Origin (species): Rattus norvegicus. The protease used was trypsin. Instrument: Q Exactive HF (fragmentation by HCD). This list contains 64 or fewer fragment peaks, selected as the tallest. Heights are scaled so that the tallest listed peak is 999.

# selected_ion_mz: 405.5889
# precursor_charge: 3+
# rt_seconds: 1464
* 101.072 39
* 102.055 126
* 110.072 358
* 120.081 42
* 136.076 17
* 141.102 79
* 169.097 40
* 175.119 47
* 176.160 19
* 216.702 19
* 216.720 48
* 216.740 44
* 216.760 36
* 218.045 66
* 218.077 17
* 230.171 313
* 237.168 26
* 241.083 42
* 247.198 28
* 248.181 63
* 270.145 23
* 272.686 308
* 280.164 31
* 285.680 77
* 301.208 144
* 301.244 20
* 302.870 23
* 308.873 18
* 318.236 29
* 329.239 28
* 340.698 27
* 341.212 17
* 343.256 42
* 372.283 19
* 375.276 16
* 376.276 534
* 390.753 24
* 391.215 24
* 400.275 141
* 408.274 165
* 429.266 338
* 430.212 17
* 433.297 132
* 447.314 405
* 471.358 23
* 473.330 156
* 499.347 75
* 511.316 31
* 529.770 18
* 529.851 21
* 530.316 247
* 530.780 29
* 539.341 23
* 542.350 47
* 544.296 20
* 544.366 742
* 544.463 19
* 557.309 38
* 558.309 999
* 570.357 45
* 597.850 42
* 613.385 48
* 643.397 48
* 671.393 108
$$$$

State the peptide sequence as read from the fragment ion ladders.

Charge 3+ and m/z 405.5889 put the neutral mass of the precursor at 1213.745 Da.

We read the y series from the C-terminus, starting from water plus a proton (19.018):
y1 376.276: +357.258 = K(+229.16)
y2 447.314: +71.038 = A
y3 544.366: +97.052 = P
Last y -> MH+ (whole peptide): 670.39 = an unresolved gap

b ions: N-terminus first, starting mass one proton (1.007):
b1 301.208: +300.201 = A with the terminal +229.16
b2 429.266: +128.058 = Q
b3 558.309: +129.043 = E
b4 671.393: +113.084 = L/I
Last b ion to MH+ minus water: 525.35 = an unresolved gap

The peptide that matches is (tmt)-AQELPAK(tmt), with a calculated mass of 1213.744 Da. The mass differences alone cannot distinguish L from I.

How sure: 95%
Peak identities:
m/z 376.276: y1
m/z 447.314: y2
m/z 544.366: y3
m/z 272.686: y3^2+
m/z 301.208: b1
m/z 429.266: b2
m/z 558.309: b3
m/z 671.393: b4
m/z 530.316: a3
m/z 643.397: a4
m/z 141.102: internal PA-CO
m/z 169.097: internal PA
m/z 101.072: immonium Q
m/z 102.055: immonium E
m/z 230.171: intact tag